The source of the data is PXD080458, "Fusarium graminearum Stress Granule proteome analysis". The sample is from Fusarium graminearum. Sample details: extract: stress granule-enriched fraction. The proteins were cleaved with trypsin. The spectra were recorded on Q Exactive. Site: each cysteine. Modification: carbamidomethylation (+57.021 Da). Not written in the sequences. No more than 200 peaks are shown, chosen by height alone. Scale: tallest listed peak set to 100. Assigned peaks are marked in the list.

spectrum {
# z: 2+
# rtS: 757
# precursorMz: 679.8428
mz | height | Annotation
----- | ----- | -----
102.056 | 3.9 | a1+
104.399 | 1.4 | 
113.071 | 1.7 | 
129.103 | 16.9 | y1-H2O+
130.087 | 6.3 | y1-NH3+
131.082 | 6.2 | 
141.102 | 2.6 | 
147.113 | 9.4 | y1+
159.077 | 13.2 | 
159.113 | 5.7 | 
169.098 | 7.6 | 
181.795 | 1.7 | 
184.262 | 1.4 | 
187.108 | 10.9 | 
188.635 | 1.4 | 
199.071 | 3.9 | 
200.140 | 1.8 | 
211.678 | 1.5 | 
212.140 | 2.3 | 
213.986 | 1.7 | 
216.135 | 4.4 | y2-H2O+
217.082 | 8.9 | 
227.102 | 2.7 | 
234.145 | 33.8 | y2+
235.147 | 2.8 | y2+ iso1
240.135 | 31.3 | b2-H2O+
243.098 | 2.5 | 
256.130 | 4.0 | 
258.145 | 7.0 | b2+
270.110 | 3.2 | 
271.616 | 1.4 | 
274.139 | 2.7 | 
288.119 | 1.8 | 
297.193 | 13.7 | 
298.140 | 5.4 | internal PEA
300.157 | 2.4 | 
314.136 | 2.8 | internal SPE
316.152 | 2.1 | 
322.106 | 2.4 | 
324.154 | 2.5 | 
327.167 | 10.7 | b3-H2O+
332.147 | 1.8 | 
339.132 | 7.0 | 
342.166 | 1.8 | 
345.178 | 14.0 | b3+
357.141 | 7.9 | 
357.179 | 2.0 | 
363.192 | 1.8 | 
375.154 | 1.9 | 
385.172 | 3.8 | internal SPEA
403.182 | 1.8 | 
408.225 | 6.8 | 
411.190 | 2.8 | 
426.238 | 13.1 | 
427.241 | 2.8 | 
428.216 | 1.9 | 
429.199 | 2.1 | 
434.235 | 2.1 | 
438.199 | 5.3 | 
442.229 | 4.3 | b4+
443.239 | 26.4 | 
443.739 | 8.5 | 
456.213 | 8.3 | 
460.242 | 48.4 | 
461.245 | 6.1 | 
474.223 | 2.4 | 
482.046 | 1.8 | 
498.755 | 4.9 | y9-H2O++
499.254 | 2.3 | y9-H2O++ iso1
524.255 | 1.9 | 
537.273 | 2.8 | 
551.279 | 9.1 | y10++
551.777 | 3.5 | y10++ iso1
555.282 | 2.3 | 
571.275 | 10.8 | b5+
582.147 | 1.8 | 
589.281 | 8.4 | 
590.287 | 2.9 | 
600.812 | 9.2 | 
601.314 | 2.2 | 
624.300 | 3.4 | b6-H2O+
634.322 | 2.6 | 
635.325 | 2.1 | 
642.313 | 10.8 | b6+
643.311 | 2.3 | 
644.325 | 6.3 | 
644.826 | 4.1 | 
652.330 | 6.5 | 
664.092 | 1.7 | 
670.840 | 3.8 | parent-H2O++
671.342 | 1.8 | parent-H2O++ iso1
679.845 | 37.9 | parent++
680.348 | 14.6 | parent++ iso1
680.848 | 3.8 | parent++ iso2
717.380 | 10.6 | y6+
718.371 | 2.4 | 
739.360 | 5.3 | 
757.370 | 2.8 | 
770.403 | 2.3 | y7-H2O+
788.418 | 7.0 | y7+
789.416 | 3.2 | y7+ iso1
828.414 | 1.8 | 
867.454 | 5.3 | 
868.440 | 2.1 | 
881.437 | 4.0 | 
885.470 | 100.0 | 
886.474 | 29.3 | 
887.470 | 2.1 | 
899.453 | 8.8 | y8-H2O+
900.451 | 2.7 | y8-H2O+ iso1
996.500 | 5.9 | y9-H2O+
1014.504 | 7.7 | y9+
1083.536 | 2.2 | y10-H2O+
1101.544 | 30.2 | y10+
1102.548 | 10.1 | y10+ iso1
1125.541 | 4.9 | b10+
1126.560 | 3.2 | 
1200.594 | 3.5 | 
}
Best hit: EKSPEAEEKPSK 50% or EKPSEAEEKPSK 25%
Two adjacent residues could be the other way round.